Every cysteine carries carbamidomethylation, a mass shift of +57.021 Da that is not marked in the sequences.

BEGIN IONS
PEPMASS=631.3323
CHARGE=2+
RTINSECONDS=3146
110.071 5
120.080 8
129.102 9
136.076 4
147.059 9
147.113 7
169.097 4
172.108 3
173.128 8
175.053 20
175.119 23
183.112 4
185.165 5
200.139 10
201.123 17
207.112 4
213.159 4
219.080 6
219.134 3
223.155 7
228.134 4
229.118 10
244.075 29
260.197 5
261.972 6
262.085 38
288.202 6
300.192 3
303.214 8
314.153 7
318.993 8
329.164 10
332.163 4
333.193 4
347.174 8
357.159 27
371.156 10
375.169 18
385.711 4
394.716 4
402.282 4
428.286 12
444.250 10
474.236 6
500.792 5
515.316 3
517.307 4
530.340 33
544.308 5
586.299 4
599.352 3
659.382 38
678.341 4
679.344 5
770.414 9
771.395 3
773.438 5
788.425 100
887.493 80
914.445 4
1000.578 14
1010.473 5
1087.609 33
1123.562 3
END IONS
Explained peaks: 175.12 is y1 +R | 303.21 is y2 +K | 402.28 is y3 +V | 530.34 is y5 +GA | 659.38 is y6 +E | 788.43 is y7 +E | 394.72 is y7(2+) | 887.49 is y8 +V | 444.25 is y8(2+) | 1000.58 is y9 +L | 500.79 is y9(2+) | 1087.61 is y10 +S | 544.31 is y10(2+) | 175.05 is b1 +[+43.0058]-M | 262.09 is b2 +S | 375.17 is b3 +L | 474.24 is b4 +V | 770.41 is y7-H2O | 771.40 is y7-NH3 | 385.71 is y7-H2O(2+) | 244.08 is b2-H2O | 357.16 is b3-H2O | 147.06 is a1 | 347.17 is a3 | 173.13 is internal-SL-CO | 183.11 is internal-SL-H2O | 185.17 is internal-LV-CO | 201.12 is internal-SL | 213.16 is internal-LV | 228.13 is internal-GAV | 229.12 is internal-VE | 300.19 is internal-SLV
Putative peptide: [+43.0058]-MSLVEEGAVKR
Assignment confidence: 0.99
Other candidates: nothing close
Matched intensity: 76%; Backbone bonds with an ion: 9 of 10; Protein: Glycogen phosphorylase, muscle form (PYGM, P11217); Protein positions: 429-439; Stretches of unproven order: G7-A8

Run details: The material is from Homo sapiens. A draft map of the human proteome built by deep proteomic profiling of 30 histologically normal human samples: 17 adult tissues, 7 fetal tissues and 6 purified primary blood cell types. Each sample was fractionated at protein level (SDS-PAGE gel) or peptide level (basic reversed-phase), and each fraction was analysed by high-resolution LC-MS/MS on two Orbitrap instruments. Conditions of this sample: clinical group: histologically normal; time: adult; material: spinal cord; extract: basic reversed-phase peptide fractionation; method: basic reversed-phase fractionation, LTQ Orbitrap Elite; fraction: 02. Digestion: trypsin. Fragmentation method: HCD.